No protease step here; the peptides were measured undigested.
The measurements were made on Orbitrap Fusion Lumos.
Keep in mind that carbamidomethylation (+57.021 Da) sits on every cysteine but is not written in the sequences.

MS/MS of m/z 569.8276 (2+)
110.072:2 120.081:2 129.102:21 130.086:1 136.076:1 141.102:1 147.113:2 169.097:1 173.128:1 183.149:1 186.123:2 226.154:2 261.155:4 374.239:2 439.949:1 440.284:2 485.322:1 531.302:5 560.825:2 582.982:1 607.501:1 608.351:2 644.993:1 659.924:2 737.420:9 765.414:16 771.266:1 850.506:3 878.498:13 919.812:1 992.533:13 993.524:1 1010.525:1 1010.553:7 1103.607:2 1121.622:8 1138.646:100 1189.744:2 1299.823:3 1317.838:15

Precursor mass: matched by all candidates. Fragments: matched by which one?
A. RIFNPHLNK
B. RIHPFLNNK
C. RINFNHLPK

Answer A: RIFNPHLNK. Ion types: b and y; matched: 8 for A, 4 for B and 4 for C.

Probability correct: 99%
Explained peaks: 147.113 = y1 | 261.155 = y2 | 374.239 = y3 | 608.351 = y5 | 531.302 = b4 | 765.414 = b6 | 878.498 = b7 | 992.533 = b8 | 129.102 = y1-H2O | 130.086 = y1-NH3 | 737.420 = a6 | 850.506 = a7 | 560.825 = precursor-H2O 2+ | 1138.646 = precursor | 110.072 = immonium H | 120.081 = immonium F